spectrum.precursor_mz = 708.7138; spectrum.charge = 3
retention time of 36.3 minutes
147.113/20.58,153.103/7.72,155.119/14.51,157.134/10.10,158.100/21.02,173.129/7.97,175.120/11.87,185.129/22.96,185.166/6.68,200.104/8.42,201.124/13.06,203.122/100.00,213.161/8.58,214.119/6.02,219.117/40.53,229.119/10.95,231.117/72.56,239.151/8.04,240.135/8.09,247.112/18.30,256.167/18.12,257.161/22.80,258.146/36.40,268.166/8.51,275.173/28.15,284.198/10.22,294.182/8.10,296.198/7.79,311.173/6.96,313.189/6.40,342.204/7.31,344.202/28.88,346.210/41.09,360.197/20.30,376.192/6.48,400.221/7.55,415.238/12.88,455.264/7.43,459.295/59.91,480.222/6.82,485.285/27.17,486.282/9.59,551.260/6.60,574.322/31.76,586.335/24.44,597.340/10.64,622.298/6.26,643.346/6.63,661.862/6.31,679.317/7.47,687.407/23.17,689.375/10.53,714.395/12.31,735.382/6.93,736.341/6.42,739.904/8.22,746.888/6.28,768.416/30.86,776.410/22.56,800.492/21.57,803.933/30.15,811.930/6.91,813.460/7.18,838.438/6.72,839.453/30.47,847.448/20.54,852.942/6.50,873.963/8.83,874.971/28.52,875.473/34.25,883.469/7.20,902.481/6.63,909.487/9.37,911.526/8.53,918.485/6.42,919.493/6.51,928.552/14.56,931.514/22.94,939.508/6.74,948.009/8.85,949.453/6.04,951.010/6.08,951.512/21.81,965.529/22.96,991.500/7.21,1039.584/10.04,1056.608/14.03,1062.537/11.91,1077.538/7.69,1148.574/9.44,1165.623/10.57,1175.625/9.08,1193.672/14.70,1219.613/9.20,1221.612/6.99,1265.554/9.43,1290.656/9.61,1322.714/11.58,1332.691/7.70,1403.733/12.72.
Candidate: unidentified
Precursor neutral mass: 2123.120 Da

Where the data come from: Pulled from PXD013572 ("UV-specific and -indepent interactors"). Material from Homo sapiens was analysed. Conditions of this sample: strain: U2OS Flp-In/T-REx; material: cells, chromatin-enriched fraction; treatment: UV-C irradiation; dose: 20 J/m2; time: 1 h after UV; medium: DMEM with 10% fetal bovine serum. Digestion was done with trypsin. Fragmentation was carried out by HCD, with Q Exactive as the instrument.